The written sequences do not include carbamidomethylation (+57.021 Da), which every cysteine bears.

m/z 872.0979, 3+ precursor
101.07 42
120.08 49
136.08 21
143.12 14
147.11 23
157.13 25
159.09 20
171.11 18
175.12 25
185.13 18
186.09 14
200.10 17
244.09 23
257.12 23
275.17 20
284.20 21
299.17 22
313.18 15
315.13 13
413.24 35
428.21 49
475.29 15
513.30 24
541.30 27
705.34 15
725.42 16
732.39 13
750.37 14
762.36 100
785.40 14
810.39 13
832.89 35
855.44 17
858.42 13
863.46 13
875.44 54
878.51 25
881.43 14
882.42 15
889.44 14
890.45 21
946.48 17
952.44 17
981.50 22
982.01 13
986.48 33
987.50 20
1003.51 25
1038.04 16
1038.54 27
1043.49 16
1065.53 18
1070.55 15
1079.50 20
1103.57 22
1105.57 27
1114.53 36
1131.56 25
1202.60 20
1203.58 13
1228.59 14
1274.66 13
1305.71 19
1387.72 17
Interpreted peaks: 147.11 = y(1) | 275.17 = y(2) | 475.29 = y(4) | 705.34 = y(6) | 762.36 = y(7) | 875.44 = y(8) | 1003.51 = y(9) | 1131.56 = y(10) | 1202.60 = y(11) | 171.11 = b(2) | 284.20 = b(3) | 413.24 = b(4) | 785.40 = b(8) | 1043.49 = b(10) | 1114.53 = b(11) | 858.42 = y(8)-NH3 | 986.48 = y(9)-NH3 | 143.12 = a(2) | 257.12 = internal-NAA | 299.17 = internal-ALN | 101.07 = Imm-Q
Proposed peptide: GLLESGDLEEALNAAQQIGDDSLQK
Chance of being right: 99%
Precursor mass error: -1.9 ppm
Matched intensity: 40%
Cleavages seen: 15 of 24
Stretches of unproven order: G1-L2, S5-L8, L12-A14, S22-L23
Likely co-fragmented peptide: ALQDIIAILGM(ox)DELSEDDKIAVAR (3+, m/z 872.46): 175.12 = y(1) | 185.13 = b(2) | 313.18 = b(3) | 428.21 = b(4) | 541.30 = b(5) | 1103.57 = y(10)

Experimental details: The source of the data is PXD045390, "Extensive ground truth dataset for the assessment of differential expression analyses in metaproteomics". Protease used: trypsin. Instrument = Orbitrap Exploris 480; fragmentation = HCD.